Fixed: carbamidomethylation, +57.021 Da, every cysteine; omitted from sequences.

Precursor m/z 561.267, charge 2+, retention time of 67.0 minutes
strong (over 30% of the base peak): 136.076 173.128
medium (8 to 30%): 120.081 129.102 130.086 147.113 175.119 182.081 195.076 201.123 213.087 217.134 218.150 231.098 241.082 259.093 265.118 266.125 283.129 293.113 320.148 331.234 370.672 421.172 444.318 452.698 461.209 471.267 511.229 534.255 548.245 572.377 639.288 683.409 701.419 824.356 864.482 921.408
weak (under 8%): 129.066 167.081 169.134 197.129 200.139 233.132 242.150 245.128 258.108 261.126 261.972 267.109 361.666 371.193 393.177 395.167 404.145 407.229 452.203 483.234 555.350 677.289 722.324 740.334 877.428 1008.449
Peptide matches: {"ISPFEHQTY": 0.99}
Intensity explained: 43%; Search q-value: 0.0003; Observed mass: 1120.519 Da; Residues whose order the peaks leave open: H6-Q7
Marked peaks: 120.081 -> immonium F | 136.076 -> immonium Y | 173.128 -> a2 | 182.081 -> y1 | 201.123 -> b2 | 265.118 -> y2-H2O | 283.129 -> y2 | 393.177 -> y3-H2O | 395.167 -> internal-EHQ | 452.203 -> y7-H2O^2 | 452.698 -> y7-NH3^2 | 461.209 -> y7^2 | 511.229 -> internal-PFEH | 548.245 -> y4 | 639.288 -> internal-PFEHQ | 677.289 -> y5 | 740.334 -> internal-PFEHQT | 824.356 -> y6 | 921.408 -> y7 | 1008.449 -> y8

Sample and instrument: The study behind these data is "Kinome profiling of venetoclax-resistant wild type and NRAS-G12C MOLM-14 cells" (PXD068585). The sample is from Homo sapiens. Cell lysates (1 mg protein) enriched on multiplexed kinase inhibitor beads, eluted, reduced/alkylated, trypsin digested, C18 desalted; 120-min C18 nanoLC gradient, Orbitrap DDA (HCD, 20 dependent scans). The digest was prepared with trypsin. Instrument: Q Exactive HF; fragmentation: HCD.